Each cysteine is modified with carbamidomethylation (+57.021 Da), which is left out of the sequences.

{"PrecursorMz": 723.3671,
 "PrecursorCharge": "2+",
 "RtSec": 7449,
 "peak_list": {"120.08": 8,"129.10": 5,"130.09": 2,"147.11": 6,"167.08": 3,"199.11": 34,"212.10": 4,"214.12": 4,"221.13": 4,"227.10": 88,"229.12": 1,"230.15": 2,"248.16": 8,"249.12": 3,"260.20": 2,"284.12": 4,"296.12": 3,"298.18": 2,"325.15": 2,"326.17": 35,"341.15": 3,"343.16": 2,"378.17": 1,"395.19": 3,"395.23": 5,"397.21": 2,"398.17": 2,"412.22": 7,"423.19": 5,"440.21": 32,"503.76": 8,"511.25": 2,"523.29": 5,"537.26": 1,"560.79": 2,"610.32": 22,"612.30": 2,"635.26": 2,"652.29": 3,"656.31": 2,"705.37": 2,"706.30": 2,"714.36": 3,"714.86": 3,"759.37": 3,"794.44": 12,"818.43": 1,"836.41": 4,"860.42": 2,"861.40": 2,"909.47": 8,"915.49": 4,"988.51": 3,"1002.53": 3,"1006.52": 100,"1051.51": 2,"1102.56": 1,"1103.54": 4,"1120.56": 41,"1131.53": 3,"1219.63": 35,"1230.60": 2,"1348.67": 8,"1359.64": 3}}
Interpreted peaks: 147.11: y1, 248.16: y2, 395.23: y3, 523.29: y4, 610.32: y5, 794.44: y7, 909.47: y8, 1006.52: y9, 503.76: y9^2, 1120.56: y10, 560.79: y10^2, 1219.63: y11, 1348.67: y12, 227.10: b2, 326.17: b3, 440.21: b4, 537.26: b5, 652.29: b6, 836.41: b8, 1051.51: b10, 129.10: y1-H2O, 130.09: y1-NH3, 230.15: y2-H2O, 988.51: y9-H2O, 1102.56: y10-H2O, 1103.54: y10-NH3, 423.19: b4-NH3, 635.26: b6-NH3, 199.11: a2, 298.18: a3, 412.22: a4, 714.36: prec-H2O^2, 714.86: prec-NH3^2, 212.10: internal NP, 214.12: internal VN, 221.13: internal FT-CO, 229.12: internal EV, 249.12: internal FT, 284.12: internal PDA, 325.15: internal EVN-H2O, 343.16: internal EVN, 397.21: internal PDAI, 398.17: internal NPDA, 612.30: internal PDAISQ, 120.08: immonium F
Matches:
* PEVNPDAISQFTK, secure
Monoisotopic mass: 1444.7198 Da
Cleavages seen: 11 of 12
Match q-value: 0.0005
Precursor neutral mass: 1444.720 Da
Order not fixed by the main ion series: A7-I8

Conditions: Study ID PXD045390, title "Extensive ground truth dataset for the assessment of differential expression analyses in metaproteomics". Digestion of the proteins employed trypsin. Tandem mass spectra were obtained on Orbitrap Exploris 480 by means of HCD fragmentation.